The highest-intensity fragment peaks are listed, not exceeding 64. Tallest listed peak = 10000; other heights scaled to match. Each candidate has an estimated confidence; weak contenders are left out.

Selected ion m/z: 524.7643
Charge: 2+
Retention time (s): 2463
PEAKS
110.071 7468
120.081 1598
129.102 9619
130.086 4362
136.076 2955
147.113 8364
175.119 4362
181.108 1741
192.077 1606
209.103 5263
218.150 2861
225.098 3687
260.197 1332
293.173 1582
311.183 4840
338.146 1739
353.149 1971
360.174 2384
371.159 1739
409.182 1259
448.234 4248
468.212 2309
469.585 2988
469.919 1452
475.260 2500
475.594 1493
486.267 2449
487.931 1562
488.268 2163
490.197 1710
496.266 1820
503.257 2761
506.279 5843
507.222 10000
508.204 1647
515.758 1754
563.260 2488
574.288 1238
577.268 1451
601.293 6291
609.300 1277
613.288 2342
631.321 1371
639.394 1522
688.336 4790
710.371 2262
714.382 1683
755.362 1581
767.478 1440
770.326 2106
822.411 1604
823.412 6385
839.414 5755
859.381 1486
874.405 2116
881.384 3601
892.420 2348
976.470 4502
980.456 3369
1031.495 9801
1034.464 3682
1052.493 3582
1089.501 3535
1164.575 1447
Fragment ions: 175.119 is y1; 448.234 is y3; 563.260 is y4; 892.420 is y7; 486.267 is b4; 601.293 is b5; 714.382 is b6; 874.405 is b7; 515.758 is precursor-H2O(2+)
Best match: RTLDDLC(+57.02)R
Estimated probability: 75%
Lower-ranked matches: anything else (25%)

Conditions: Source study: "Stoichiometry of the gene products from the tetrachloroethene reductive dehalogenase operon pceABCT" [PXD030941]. Proteins were cut into peptides with trypsin. The mass spectrometer used for acquisition was Orbitrap Exploris 480.